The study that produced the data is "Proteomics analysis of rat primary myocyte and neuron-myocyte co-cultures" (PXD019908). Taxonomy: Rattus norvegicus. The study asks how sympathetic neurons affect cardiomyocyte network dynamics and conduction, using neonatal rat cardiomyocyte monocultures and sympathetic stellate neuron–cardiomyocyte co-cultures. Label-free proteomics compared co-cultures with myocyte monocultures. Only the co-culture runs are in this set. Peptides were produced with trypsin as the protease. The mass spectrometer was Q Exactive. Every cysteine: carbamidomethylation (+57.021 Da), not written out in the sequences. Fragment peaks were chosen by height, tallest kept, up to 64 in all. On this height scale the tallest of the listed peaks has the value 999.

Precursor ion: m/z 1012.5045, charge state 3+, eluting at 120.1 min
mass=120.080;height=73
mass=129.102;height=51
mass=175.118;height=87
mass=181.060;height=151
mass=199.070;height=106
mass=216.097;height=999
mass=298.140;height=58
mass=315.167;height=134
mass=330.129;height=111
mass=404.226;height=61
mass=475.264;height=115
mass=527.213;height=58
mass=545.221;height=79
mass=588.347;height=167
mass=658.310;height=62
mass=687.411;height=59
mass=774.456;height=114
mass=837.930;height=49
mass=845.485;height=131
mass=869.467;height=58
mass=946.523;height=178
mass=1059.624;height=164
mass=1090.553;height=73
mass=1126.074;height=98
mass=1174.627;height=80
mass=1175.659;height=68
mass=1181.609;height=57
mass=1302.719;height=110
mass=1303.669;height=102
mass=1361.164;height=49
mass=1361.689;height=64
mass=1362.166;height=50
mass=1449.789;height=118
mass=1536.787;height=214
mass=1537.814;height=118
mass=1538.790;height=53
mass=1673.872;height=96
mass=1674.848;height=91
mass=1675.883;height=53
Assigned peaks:
mz,ion
120.08,F immonium
175.12,y1
199.07,b2-NH3
216.10,b2
298.14,b3-NH3
315.17,b3
330.13,internal-VDD
404.23,y3
475.26,y4
527.21,b5-H2O
545.22,b5
588.35,y5
658.31,b6
687.41,y6
774.46,y7
845.49,y8
946.52,y9
1059.62,y10
1174.63,y11
1302.72,y12
1303.67,y24(2+)
1361.16,y25(2+)
1449.79,y13
1536.79,y14
1673.87,y15
ID: SQVDDLQATFSGIHSFQDLTASVLAQTR
Est. probability: 99%
Calculated monoisotopic mass: 3034.4996 Da
Error: -2.6 ppm
Bonds covered: 19 of 27
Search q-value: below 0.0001
Order taken from the database: S1-Q2, Q7-I13, Q26-T27